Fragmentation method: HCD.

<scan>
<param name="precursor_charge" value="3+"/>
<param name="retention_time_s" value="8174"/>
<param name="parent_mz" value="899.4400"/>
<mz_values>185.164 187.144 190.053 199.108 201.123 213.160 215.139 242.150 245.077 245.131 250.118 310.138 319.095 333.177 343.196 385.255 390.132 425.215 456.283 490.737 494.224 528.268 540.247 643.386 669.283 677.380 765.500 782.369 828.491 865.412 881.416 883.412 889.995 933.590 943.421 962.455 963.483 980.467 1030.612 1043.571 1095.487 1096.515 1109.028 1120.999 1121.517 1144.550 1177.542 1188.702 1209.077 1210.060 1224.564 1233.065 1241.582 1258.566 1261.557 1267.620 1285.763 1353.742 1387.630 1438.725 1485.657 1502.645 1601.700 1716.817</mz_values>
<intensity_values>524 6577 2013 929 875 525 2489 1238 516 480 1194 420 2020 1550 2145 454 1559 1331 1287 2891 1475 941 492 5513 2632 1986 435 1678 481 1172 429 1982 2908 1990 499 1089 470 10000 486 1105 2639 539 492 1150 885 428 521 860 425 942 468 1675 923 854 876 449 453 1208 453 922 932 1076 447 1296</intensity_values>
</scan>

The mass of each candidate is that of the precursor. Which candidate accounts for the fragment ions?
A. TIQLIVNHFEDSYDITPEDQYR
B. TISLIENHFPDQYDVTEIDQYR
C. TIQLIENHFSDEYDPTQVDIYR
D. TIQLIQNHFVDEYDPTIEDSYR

The peptide is TIQLIQNHFVDEYDPTIEDSYR (D). b and y ions matched in the spectrum: 6 for A, 3 for B, 6 for C and 20 for D.

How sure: strong
Matched peaks: 187.144 = a(2); 199.108 = PT internal; 215.139 = b(2); 242.150 = IQ internal; 245.077 = DE internal; 343.196 = b(3); 425.215 = y(3); 456.283 = b(4); 490.737 = y(8)(2+); 540.247 = y(4); 669.283 = y(5); 782.369 = y(6); 865.412 = y(7)-H2O; 883.412 = y(7); 943.421 = y(15)(2+); 962.455 = y(8)-H2O; 980.467 = y(8); 1095.487 = y(9); 1120.999 = y(18)(2+); 1177.542 = y(19)(2+); 1233.065 = y(20)-NH3(2+); 1241.582 = y(20)(2+); 1258.566 = y(10); 1438.725 = b(12); 1502.645 = y(12); 1601.700 = y(13); 1716.817 = b(14)